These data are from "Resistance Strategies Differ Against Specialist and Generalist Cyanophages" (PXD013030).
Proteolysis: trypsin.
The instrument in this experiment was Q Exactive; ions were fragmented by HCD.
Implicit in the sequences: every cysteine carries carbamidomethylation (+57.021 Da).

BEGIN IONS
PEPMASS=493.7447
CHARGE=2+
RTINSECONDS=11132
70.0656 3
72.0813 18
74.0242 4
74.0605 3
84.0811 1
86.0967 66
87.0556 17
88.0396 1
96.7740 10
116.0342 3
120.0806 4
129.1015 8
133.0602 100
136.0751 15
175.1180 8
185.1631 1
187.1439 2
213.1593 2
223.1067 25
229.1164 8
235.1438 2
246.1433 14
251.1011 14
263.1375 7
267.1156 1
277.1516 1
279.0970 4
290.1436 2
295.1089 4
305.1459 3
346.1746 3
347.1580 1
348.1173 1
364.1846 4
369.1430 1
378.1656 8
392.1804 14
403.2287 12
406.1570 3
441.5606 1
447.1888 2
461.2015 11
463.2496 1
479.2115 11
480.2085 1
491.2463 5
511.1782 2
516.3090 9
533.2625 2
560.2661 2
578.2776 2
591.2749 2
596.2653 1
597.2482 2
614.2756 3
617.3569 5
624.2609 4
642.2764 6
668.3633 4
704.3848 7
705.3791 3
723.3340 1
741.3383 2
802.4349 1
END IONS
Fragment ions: 133.06 (y1 +N) | 246.14 (y2 +I) | 251.10 (b2 +SY) | 364.18 (b3 +L) | 479.21 (b4 +D) | 642.28 (b5 +Y) | 741.34 (b6 +V) | 116.03 (y1-NH3) | 229.12 (y2-NH3) | 491.25 (y4-NH3) | 346.17 (b3-H2O) | 461.20 (b4-H2O) | 624.26 (b5-H2O) | 723.33 (b6-H2O) | 223.11 (a2) | 614.28 (a5) | 185.16 (internal VI-CO) | 213.16 (internal VI) | 235.14 (internal YV-CO) | 263.14 (internal YV) | 277.15 (internal YL) | 279.10 (internal DY) | 378.17 (internal DYV) | 392.18 (internal YLD) | 72.08 (imm. V) | 86.10 (imm. L/I) | 87.06 (imm. N) | 88.04 (imm. D) | 136.08 (imm. Y)
Candidates, best first:
#1 SYLDYVIN, high
Molecular formula: C46H67N9O15
Explained intensity: 75%
Bond coverage: 6 of 7
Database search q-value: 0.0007
Observed mass: 985.475 Da
Termini: one end was not made by the enzyme